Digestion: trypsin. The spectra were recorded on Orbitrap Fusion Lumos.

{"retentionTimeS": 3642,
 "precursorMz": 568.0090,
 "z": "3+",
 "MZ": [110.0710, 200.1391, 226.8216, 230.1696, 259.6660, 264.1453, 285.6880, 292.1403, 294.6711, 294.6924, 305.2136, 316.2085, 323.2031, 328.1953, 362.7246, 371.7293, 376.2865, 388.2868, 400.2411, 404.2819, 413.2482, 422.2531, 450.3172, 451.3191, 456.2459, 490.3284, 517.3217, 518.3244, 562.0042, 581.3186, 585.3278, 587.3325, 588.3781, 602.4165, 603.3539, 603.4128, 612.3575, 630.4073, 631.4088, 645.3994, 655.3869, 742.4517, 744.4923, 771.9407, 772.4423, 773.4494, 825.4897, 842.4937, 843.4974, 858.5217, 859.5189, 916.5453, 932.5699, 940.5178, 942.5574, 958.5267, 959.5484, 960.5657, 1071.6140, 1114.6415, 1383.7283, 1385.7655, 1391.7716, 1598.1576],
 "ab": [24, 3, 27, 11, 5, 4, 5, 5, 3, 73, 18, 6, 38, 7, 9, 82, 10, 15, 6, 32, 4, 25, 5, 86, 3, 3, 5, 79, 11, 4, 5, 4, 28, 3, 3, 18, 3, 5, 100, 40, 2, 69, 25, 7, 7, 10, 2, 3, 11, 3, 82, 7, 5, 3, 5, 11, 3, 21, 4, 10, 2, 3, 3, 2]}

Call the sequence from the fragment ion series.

With m/z 568.0090 and charge 3+, the precursor has a neutral mass of 1701.005 Da.

y ions: C-terminus first, starting mass water plus a proton (19.018):
y1 451.3191: +432.3013 = K(+304.21)
y2 588.3781: +137.0590 = H
y3 645.3994: +57.0213 = G
y4 742.4517: +97.0523 = P
y5 843.4974: +101.0457 = T
y6 958.5267: +115.0293 = D
y7 1071.6140: +113.0873 = L/I
Step from the last y ion to MH+: 630.40 = an unread stretch

Series: b; read from: N-terminus; start: a proton (1.007):
b1 404.2819: +403.2746 = V with the terminal +304.21
b2 518.3244: +114.0425 = N
b3 631.4088: +113.0844 = L/I
b4 744.4923: +113.0835 = L/I
b5 859.5189: +115.0266 = D
b6 960.5657: +101.0468 = T
b8 1114.6415: +154.0758 = a gap that could be G + P
Difference between MH+ less water and the last b ion: 569.36 = a gap that could be H + K(+304.21)

The matched peptide is [TMTpro]-VNLLDTPGHK[TMTpro], calculated mass 1701.007 Da. The steps do not tell L from I, so the letters chosen there are not shown by the ladders.

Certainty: 99%
Marked peaks: 451.3191 -> y1; 588.3781 -> y2; 294.6924 -> y2^2; 645.3994 -> y3; 323.2031 -> y3^2; 742.4517 -> y4; 371.7293 -> y4^2; 843.4974 -> y5; 422.2531 -> y5^2; 958.5267 -> y6; 1071.6140 -> y7; 404.2819 -> b1; 518.3244 -> b2; 631.4088 -> b3; 744.4923 -> b4; 859.5189 -> b5; 960.5657 -> b6; 1114.6415 -> b8; 825.4897 -> y5-H2O; 413.2482 -> y5-H2O^2; 940.5178 -> y6-H2O; 842.4937 -> b5-NH3; 942.5574 -> b6-H2O; 376.2865 -> a1; 490.3284 -> a2; 603.4128 -> a3; 932.5699 -> a6; 562.0042 -> p-H2O^3; 292.1403 -> PGH internal; 456.2459 -> NLLD internal; 110.0710 -> imm(H); 305.2136 -> tag ion